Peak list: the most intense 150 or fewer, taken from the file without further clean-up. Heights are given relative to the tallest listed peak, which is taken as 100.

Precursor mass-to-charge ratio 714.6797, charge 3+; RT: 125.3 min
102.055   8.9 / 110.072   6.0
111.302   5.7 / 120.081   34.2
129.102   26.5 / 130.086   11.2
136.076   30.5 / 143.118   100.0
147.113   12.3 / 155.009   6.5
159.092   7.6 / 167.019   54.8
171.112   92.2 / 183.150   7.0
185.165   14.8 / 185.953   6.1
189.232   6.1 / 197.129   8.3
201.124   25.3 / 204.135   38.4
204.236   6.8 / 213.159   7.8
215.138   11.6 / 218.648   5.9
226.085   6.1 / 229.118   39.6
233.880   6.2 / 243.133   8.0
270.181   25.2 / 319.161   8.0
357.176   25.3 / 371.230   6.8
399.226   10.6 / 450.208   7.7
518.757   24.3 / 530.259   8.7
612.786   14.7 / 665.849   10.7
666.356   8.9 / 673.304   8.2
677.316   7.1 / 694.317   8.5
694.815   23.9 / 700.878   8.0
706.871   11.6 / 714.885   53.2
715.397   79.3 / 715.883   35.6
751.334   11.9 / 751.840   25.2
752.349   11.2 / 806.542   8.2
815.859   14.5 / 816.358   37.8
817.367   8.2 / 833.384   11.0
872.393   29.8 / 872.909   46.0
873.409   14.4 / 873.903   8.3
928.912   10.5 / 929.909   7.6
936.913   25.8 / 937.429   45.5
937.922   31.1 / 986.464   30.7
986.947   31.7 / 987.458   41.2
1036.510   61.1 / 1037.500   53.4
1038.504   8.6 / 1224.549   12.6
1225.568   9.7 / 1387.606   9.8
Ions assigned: y1 +K 147.113, y2 +G 204.135, y3 +D 319.161, y9 1036.510, y9^2+ 518.757, y11 +GM 1224.549, y11^2+ 612.786, y12 +Y 1387.606, y12^2+ 694.317, y13^2+ +N 751.334, y14^2+ +E 815.859, y15^2+ +L 872.393, y16^2+ +E 936.913, y17^2+ +V 986.464, b2 +AV 171.112, b3 +V 270.181, b4 +E 399.226, y1-18 129.102, y1-17 130.086, a2 143.118, a4 371.230, internal VE-28 201.124, internal EL-28 215.138, internal VE 229.118, internal EL 243.133, internal LEN 357.176, immonium E 102.055, immonium F 120.081, immonium Y 136.076
Assignment: AVVELENYGMPFSRTEDGK
ID confidence: near certain
Elemental formula: C93H144N24O32S
Calculated mass: 2141.0099 Da
Species: Homo sapiens
Neutral mass: 2141.017 Da

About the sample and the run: The sample comes from Homo sapiens. Sample conditions: method: Q Exactive, LC-MS/MS. MS/MS fragmentation: HCD.